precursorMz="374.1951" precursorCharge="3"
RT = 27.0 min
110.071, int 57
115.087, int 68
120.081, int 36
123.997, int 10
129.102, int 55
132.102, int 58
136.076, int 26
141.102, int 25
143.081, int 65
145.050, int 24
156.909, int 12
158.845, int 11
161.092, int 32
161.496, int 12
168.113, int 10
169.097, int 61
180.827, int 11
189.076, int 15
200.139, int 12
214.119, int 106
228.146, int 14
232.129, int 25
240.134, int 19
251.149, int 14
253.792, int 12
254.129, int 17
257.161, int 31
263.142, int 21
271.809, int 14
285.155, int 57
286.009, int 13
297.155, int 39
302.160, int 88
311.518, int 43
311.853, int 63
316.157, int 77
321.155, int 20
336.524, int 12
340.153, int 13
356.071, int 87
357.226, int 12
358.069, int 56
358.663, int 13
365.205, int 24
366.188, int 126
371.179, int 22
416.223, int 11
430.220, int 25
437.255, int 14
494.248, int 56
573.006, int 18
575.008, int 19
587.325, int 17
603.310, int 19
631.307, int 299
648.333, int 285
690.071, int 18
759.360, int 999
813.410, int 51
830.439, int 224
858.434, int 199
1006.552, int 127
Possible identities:
  ARHEHQVML (0.99)
Modified residues: none
Calculated monoisotopic mass: 1119.5607 Da
Matched intensity: 51%
Bonds covered: 7 of 8
Protein: Non-POU domain-containing octamer-binding protein (NONO, Q15233)
Location: 303-311
Measured neutral mass: 1119.563 Da
Order not shown by the fragments: A1-R2
Ions assigned:
* 110.071 = Imm-H
* 132.102 = y1
* 228.146 = b2
* 263.142 = y2
* 316.157 = b5(2+)
* 365.205 = b3
* 371.179 = b6-H2O(2+)
* 494.248 = b4
* 603.310 = a5
* 631.307 = b5
* 759.360 = b6
* 830.439 = a7
* 858.434 = b7

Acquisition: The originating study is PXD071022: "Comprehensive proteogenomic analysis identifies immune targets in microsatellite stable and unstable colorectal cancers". Source species: Homo sapiens. Sample conditions: material: primary tumor tissue (colon); clinical group: colorectal adenocarcinoma; extract: HLA class I peptides (W6/32 immunoprecipitation). Protease digestion: not performed. Measurements were performed with Orbitrap Ascend as the instrument.